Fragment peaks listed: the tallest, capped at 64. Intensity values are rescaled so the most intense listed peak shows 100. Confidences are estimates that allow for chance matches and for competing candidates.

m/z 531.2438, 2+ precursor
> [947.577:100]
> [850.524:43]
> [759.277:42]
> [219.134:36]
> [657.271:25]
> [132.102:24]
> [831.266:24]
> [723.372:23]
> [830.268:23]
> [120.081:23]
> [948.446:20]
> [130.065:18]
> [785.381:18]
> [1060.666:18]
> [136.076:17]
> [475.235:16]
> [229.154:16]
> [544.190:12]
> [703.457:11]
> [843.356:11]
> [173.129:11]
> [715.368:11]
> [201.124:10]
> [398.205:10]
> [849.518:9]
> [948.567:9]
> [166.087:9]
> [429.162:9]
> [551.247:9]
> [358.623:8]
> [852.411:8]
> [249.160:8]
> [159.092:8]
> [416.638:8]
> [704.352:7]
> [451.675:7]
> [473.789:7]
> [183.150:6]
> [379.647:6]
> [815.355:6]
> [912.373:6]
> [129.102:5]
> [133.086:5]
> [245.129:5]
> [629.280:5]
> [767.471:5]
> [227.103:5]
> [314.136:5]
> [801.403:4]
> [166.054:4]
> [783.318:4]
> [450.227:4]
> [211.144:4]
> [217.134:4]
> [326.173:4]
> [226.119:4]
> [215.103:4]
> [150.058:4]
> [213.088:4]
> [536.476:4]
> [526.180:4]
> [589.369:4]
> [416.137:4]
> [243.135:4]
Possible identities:
1. DPDTDLWSL: secure
PTMs: none
Intensity explained: 20%
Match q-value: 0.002
From protein: Kelch-like protein 21 (KLHL21, Q9UJP4)
Location: 442-450
Measured neutral mass: 1060.473 Da
Order not shown by the fragments: D1-P2, D3-T4
Identified fragments: {"132.10": "y1", "159.09": "W immonium", "201.12": "y2-H2O", "213.09": "b2", "219.13": "y2", "429.16": "b4", "526.18": "b5-H2O", "544.19": "b5", "629.28": "a6", "657.27": "b6", "815.36": "a7", "843.36": "b7", "912.37": "b8-H2O"}

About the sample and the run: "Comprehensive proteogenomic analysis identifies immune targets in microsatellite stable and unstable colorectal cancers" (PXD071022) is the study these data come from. Sample from Homo sapiens. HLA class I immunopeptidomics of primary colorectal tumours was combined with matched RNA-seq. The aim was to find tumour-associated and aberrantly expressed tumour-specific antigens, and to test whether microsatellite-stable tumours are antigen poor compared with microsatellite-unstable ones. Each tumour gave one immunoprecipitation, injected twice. Protease digestion: not performed. What were the spectra measured on? Orbitrap Ascend.